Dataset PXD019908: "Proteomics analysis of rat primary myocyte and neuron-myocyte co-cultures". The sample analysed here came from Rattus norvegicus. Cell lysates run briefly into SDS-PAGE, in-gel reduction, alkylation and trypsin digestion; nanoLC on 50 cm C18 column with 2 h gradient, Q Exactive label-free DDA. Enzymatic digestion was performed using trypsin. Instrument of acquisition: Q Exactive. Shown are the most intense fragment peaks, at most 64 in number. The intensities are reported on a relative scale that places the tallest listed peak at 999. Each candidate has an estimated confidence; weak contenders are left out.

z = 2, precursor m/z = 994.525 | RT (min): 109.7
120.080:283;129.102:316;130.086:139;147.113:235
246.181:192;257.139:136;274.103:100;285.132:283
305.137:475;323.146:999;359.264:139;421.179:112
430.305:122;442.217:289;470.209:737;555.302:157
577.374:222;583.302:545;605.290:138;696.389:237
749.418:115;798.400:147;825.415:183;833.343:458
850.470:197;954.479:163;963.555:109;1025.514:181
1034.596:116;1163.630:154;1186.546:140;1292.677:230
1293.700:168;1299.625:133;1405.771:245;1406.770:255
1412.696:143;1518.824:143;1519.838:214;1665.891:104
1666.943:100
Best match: GQHFILEEAITGDFALVK, 0.99
PTMs: none | Chemical formula: C92H142N22O27 | Intensity explained: 76% | Protein: Succinyl-CoA:3-ketoacid coenzyme A transferase 1, mitochondrial (Oxct1, B2GV06) | Location: 194-211 | Organism: Rattus norvegicus | Order taken from the database: G1-H3, G12-D13
Fragment assignments: 120.080 is imm(F) | 129.102 is y1-H2O | 130.086 is y1-NH3 | 147.113 is y1 | 246.181 is y2 | 274.103 is TGD internal | 305.137 is b3-H2O | 323.146 is b3 | 359.264 is y3 | 430.305 is y4 | 470.209 is b4 | 555.302 is a5 | 577.374 is y5 | 583.302 is b5 | 696.389 is b6 | 749.418 is y7 | 825.415 is b7 | 850.470 is y8 | 954.479 is b8 | 963.555 is y9 | 1025.514 is b9 | 1034.596 is y10 | 1163.630 is y11 | 1292.677 is y12 | 1405.771 is y13 | 1406.770 is y13 isotope | 1518.824 is y14 | 1519.838 is y14 isotope | 1665.891 is y15